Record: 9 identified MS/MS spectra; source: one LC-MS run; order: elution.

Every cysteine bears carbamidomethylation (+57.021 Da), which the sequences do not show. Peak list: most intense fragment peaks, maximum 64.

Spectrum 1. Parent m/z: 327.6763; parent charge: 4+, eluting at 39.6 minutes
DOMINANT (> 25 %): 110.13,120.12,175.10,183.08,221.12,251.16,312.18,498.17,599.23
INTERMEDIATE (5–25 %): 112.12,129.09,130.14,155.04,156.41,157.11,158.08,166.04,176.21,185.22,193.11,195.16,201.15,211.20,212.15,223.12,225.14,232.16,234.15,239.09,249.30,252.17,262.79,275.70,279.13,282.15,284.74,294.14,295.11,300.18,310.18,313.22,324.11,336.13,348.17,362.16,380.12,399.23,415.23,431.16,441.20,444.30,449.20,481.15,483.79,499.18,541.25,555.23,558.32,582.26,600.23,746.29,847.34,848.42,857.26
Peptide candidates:
  IPIHTFTGEHR (0.99)
Modified residues: none | Chemical formula: C59H90N18O16 | Theoretical neutral mass: 1306.6782 Da | Error: -1.6 ppm | Observed mass: 1306.676 Da | Stretches of unproven order: I1-P2
Fragment assignments:
mz,ion
110.13,imm H
120.12,imm F
157.11,y1-18
158.08,y1-17
175.10,y1
183.08,a2
193.11,b2-18
211.20,b2
221.12,y3^2
294.14,y2-18
295.11,y2-17
300.18,y5^2
312.18,y2
324.11,b3
415.23,y7-18^2
441.20,y3
481.15,y4-17
483.79,y8-18^2
498.17,y4
499.18,y4 isotope
558.32,b10-18^2
582.26,y5-17
599.23,y5
600.23,y5 isotope
746.29,y6
847.34,y7
848.42,y7 isotope

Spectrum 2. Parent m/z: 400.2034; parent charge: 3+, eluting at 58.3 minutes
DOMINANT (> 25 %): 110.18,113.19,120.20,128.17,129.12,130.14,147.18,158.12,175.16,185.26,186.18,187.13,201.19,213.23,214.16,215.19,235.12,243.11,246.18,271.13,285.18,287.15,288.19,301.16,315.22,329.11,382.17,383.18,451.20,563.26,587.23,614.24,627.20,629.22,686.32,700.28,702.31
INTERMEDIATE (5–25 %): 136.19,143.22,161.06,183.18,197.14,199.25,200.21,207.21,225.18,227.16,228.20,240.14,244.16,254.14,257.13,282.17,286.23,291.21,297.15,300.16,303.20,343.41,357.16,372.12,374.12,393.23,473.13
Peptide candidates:
  GMVNAVSFM[Oxidation]VK (0.90)
Modified residues: oxidation on M9 | Chemical formula: C52H87N13O15S2 | Theoretical neutral mass: 1197.5886 Da | Error: -0.2 ppm | Observed mass: 1197.588 Da | Stretches of unproven order: G1-A5, S7-F8
Fragment assignments:
mz,ion
120.20,imm F
147.18,y1
161.06,a2
197.14,y3^2
228.20,y2-18 or b5-18^2
246.18,y2
393.23,y3
473.13,b5
627.20,y5

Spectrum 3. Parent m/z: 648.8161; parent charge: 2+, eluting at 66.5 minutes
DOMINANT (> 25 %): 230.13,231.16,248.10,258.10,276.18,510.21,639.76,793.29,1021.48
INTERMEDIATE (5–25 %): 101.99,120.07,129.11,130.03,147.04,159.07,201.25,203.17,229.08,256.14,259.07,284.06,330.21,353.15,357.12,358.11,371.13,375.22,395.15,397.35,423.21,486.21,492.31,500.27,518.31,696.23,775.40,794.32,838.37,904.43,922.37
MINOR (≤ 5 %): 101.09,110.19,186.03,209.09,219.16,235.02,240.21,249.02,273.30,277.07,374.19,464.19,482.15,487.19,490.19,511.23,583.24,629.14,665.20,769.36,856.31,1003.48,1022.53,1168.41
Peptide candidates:
  QFVEPWSFEK (0.99)
Modified residues: none | Chemical formula: C63H85N13O17 | Theoretical neutral mass: 1295.6186 Da | Error: -0.8 ppm | Taxon: Salmonella phage | Observed mass: 1295.618 Da | Stretches of unproven order: F2-V3, F8-E9
Fragment assignments:
mz,ion
101.09,a1
120.07,imm F
129.11,y1-18
130.03,y1-17
147.04,y1
159.07,imm W
248.10,a2
258.10,b2-18
276.18,y2 or b2
357.12,b3-18
358.11,b3-17
375.22,b3
397.35,y6^2
423.21,y3
486.21,b4-18
492.31,y4-18
510.21,y4
583.24,b5-18
639.76,precursor-18^2
696.23,y5
769.36,b6-18
775.40,y6-18
793.29,y6
794.32,y6 isotope
856.31,b7-18
904.43,y7-18
922.37,y7
1021.48,y8 or b8
1168.41,y9

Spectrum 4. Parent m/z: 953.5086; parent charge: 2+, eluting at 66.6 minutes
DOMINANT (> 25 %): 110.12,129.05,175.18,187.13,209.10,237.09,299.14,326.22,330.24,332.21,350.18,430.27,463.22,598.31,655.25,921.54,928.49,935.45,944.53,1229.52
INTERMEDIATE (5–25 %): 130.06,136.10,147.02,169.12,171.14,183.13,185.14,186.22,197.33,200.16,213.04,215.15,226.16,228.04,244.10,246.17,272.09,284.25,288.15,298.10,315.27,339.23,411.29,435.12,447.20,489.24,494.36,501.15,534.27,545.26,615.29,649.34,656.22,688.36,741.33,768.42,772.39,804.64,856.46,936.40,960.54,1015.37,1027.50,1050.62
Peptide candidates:
  HVLLADETVCIGPAPSVK (0.99)
Modified residues: only the fixed ones | Chemical formula: C84H140N22O26S | Theoretical neutral mass: 1905.0030 Da | Error: -0.2 ppm | Observed mass: 1905.003 Da | Stretches of unproven order: H1-V2, E7-T8, P15-S16
Fragment assignments:
mz,ion
129.05,y1-18
147.02,y1
209.10,a2
228.04,y2-18
237.09,b2
246.17,y2
332.21,b3-18
350.18,b3
430.27,y4
463.22,b4
501.15,y5
534.27,b5
598.31,y6
649.34,b6
655.25,y7
656.22,y7 isotope
768.42,y8
928.49,y9
944.53,precursor-18^2
960.54,b9-18
1027.50,y10

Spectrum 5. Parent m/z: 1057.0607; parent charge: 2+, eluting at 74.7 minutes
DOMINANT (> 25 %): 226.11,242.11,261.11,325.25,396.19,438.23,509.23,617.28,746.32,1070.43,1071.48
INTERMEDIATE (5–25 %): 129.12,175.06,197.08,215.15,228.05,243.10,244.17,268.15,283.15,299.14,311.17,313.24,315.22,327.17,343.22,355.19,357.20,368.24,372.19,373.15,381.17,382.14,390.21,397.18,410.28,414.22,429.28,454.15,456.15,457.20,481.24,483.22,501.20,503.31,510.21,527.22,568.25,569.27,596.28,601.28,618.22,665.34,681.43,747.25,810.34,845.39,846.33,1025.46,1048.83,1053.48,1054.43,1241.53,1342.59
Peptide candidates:
  AGLLTASSATGLPQVENLENK (0.99)
Modified residues: none | Chemical formula: C90H153N25O33 | Theoretical neutral mass: 2112.1063 Da | Error: +0.3 ppm | Observed mass: 2112.107 Da | Stretches of unproven order: A1-G2, S7-L12, P13-Q14, N20-K21
Fragment assignments:
mz,ion
129.12,b2
242.11,b3
261.11,y2
327.17,a4
355.19,b4
372.19,y3-18
390.21,y3
438.23,b5-18
456.15,b5
503.31,y4
509.23,b6-18
527.22,b6
596.28,b7-18
617.28,y5
746.32,y6
747.25,y6 isotope
845.39,y7
846.33,y7 isotope
1025.46,b12-18
1053.48,y9-17
1070.43,y9

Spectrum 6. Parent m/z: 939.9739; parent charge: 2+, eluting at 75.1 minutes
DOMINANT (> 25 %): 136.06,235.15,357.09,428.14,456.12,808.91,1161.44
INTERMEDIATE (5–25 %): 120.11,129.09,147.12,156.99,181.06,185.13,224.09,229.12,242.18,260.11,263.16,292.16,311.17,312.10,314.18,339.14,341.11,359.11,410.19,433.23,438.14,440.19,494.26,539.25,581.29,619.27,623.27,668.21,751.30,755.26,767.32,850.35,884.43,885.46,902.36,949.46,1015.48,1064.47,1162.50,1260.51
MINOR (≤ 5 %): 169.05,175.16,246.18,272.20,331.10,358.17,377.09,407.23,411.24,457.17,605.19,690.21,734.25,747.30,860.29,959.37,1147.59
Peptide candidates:
  YVPSGDVPDVVQESFIK (0.99)
Modified residues: none | Chemical formula: C86H131N19O28 | Theoretical neutral mass: 1877.9411 Da | Error: -4.2 ppm | Observed mass: 1877.933 Da | Stretches of unproven order: Y1-V2, P3-D6
Fragment assignments:
mz,ion
120.11,imm F
129.09,y1-18
147.12,y1
235.15,a2
242.18,y2-18
260.11,y2
263.16,b2
407.23,y3
494.26,y4
581.29,y10^2
605.19,y5-18
619.27,b6
623.27,y5
690.21,a7
734.25,y6-17
751.30,y6
808.91,y15^2
850.35,y7
902.36,a9
949.46,y8
1064.47,y9
1161.44,y10
1162.50,y10 isotope
1260.51,y11

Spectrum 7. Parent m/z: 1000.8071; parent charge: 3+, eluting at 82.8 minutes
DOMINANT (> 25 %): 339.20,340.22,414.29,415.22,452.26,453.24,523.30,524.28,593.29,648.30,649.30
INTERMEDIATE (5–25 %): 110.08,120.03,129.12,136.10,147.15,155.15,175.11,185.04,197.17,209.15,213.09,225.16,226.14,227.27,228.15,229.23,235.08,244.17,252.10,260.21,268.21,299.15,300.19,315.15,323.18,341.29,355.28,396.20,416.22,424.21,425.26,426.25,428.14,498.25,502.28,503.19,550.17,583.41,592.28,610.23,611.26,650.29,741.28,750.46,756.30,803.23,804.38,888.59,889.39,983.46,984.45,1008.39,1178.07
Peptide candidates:
  KPDSLFDYRFDDFEIEGYDPHPGIK (0.90)
Modified residues: none | Chemical formula: C139H194N32O43 | Theoretical neutral mass: 2999.3978 Da | Error: +0.6 ppm | Observed mass: 2999.399 Da | Stretches of unproven order: K1-P2, D3-S4, L5-D7, Y8-D12, I15-E16, G17-D19, P20-H21, P22-G23
Fragment assignments:
mz,ion
110.08,imm H
120.03,imm F
129.12,y1-18
136.10,imm Y
147.15,y1
209.15,b2-17
226.14,b2
260.21,y2
299.15,y3-18
300.19,y3-17
323.18,b3-18
396.20,y4-18
414.29,y4
428.14,b4
452.26,y12^3
523.30,b5-18
524.28,b5-17
648.30,y6
750.46,b12^2
803.23,b7
888.59,b14^2
983.46,y9

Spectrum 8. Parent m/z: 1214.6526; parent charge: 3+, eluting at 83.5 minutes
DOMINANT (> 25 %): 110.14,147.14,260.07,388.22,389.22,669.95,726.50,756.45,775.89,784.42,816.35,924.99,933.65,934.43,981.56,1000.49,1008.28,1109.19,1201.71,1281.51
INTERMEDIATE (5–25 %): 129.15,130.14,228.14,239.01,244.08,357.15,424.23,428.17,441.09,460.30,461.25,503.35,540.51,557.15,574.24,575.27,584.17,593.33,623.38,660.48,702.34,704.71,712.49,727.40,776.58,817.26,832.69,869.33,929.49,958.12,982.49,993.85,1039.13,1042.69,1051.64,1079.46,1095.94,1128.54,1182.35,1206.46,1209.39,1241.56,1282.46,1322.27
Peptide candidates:
  VAGEALSRPVVSDGIVLIHTSNGQLQALNQADGAIK (0.90)
Modified residues: none | Chemical formula: C157H265N47O52 | Theoretical neutral mass: 3640.9537 Da | Error: -4.9 ppm | Observed mass: 3640.936 Da | Stretches of unproven order: V1-G3, L6-R8, S12-D13, H19-T20, N22-Q24, G33-A34
Fragment assignments:
mz,ion
110.14,imm H
129.15,y1-18
147.14,y1
228.14,b3
260.07,y2
357.15,b4
388.22,y4
389.22,y4 isotope
428.17,b5
441.09,b9^2
503.35,y5
540.51,b11^2
574.24,y6
660.48,y19^3
669.95,b14^2
702.34,y7
726.50,b15^2
775.89,b16^2
784.42,b8
816.35,y8
817.26,y8 isotope
929.49,y9
933.65,y18^2
1000.49,y10
1008.28,b20^2
1042.69,b21-18^2
1051.64,b21^2
1095.94,y21^2 or y32^3
1128.54,y11
1241.56,y12
1281.51,b13
1282.46,b13 isotope

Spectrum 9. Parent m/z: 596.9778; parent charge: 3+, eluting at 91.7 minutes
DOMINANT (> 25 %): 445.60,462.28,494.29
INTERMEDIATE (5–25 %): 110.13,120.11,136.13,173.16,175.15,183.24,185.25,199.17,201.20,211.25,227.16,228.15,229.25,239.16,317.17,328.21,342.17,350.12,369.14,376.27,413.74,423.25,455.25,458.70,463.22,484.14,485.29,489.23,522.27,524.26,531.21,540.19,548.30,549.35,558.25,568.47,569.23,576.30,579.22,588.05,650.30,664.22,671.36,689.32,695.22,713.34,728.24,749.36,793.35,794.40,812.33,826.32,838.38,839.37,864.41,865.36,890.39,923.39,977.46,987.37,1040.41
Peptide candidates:
  LSFDILIPPEDVM[Oxidation]GAR (0.99)
Modified residues: oxidation on M13 | Chemical formula: C80H129N19O25S | Theoretical neutral mass: 1787.9128 Da | Error: -0.7 ppm | Observed mass: 1787.912 Da | Stretches of unproven order: F3-I5, D11-A15
Fragment assignments:
mz,ion
120.11,imm F
173.16,a2
175.15,y1
201.20,b2
445.60,y8^2
494.29,y9^2
548.30,a5
558.25,b5-18
576.30,b5
664.22,y6
671.36,b6-18
689.32,b6
793.35,y7
838.38,y15^2
890.39,y8
987.37,y9

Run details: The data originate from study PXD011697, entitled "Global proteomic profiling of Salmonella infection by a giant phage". The sample comes from Salmonella phage SPN3US. Cells pelleted, boiled in SDS buffer, separated on 12% SDS-PAGE, each lane cut into six slices, reduced (TCEP), alkylated (iodoacetamide), trypsin digested in gel; HPLC-ESI-MS/MS on Orbitrap Fusion Lumos. Recorded for this sample: material: cells; medium: M9CA medium with glucose. Protease used: trypsin. The instrument used was Orbitrap Fusion Lumos. Fragments were measured at unit resolution, so match them within 0.5 m/z.